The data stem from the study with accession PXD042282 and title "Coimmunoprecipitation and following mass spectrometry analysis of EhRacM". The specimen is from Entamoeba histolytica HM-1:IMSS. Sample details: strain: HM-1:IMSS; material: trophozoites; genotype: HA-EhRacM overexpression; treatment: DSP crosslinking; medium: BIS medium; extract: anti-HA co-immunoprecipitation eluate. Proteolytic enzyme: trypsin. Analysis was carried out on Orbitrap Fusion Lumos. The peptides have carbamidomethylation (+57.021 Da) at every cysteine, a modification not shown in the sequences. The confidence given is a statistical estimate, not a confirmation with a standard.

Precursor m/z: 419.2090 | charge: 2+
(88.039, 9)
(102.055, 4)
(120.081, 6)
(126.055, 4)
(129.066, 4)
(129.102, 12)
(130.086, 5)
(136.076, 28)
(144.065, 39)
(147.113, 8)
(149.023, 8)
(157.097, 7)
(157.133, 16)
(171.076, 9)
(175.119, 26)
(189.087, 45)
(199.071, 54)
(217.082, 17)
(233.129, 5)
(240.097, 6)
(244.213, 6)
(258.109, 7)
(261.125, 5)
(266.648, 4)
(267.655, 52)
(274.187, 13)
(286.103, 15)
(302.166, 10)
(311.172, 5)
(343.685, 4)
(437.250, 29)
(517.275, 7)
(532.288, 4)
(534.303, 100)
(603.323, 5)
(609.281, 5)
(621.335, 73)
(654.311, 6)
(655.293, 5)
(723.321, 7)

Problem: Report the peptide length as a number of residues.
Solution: 7 residues in total.

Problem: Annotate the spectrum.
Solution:
y1 +R: 175.12
y2 +V: 274.19
y3 +Y: 437.25
y4 +P: 534.30
y4 2+: 267.66
y5 +S: 621.34
y5 2+: 311.17
b2 +DT: 217.08
y4-NH3: 517.28
y5-H2O: 603.32
y5-H2O 2+: 302.17
b2-H2O: 199.07
b3-H2O: 286.10
a1: 88.04
a2: 189.09
internal-PY-CO: 233.13
internal-PY: 261.13
immonium Y: 136.08

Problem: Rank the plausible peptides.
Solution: DTSPYVR (99%)

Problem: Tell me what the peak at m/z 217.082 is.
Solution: The ion b2 gives the peak at m/z 217.082; it corresponds to the first 2 residues (DT), charge 1+.

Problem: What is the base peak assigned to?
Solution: m/z 534.303: y4, the last 4 residues (PYVR), charge 1+.

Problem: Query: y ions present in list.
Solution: y1, y2, y3, y4 and y5.

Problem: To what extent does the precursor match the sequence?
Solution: Theoretical m/z = 419.2087, thus error = +0.7 ppm.